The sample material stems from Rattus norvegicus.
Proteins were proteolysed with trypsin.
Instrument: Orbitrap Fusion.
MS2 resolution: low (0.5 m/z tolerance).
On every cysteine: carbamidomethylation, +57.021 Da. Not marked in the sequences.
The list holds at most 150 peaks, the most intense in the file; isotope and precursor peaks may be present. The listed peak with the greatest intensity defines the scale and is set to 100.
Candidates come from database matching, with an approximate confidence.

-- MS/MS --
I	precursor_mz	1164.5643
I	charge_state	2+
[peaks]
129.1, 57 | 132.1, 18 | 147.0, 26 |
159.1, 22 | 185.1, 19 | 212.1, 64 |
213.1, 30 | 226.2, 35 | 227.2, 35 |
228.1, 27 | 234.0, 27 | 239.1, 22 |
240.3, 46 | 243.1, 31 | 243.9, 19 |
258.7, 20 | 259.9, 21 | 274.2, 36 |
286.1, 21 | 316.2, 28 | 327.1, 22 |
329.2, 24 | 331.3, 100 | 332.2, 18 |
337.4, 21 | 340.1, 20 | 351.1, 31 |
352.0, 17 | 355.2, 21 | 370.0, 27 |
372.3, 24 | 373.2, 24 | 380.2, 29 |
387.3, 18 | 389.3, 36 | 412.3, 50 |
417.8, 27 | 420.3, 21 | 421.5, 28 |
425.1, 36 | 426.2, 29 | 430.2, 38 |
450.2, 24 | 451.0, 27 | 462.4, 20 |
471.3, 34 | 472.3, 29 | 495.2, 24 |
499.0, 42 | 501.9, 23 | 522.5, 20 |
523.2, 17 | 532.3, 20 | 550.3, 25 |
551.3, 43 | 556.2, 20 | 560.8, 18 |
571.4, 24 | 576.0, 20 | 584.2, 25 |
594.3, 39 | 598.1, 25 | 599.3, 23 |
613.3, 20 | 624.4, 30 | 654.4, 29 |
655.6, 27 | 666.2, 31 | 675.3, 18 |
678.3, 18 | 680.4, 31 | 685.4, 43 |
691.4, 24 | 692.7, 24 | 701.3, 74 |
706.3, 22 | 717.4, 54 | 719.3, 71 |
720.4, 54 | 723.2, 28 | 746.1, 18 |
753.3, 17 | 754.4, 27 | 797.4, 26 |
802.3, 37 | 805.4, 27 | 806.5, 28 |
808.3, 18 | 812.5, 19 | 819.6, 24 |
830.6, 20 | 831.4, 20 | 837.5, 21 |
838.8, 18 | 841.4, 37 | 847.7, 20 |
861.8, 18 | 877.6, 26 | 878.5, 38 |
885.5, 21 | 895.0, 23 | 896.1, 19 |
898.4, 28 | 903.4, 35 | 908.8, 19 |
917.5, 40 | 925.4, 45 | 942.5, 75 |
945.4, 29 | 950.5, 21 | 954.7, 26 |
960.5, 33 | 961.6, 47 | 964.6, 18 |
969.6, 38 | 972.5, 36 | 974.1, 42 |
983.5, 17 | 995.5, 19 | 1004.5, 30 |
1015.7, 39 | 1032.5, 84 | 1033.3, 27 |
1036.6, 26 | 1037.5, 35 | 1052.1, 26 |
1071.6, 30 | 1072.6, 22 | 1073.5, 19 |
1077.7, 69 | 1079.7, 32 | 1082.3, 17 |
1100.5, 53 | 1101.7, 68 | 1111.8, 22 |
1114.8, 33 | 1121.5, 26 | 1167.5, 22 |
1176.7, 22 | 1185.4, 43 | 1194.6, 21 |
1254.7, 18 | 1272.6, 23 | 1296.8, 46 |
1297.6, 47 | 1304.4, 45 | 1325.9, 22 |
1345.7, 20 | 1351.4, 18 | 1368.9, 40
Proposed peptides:
* DSMQKEELAPQEPQWSLPSK | 0.90
Formula: C101H158N26O35S; Precursor mass error: +1.6 ppm; Intensity explained: 18%; Bonds covered: 9 of 19; Source protein: MAP7 domain-containing protein 1 (Map7d1, A0A8I5ZM56); Organism: Rattus norvegicus; Observed mass: 2327.114 Da; Residues the ladder does not order: D1-E6, E7-L8, P10-Q11, P13-Q14, W15-L17
Peaks accounted for: 147.0: y1, 234.0: y2, 331.3: y3, 717.4: y6, 942.5: y8, 1071.6: y9, 1296.8: y11, 719.3: b6, 961.6: b8, 1032.5: b9, 129.1: y1-H2O, 185.1: b2-H2O, 316.2: b3-H2O, 701.3: b6-H2O, 691.4: a6, 159.1: immonium W, 1033.3: b9 M+1, 1072.6: y9 M+1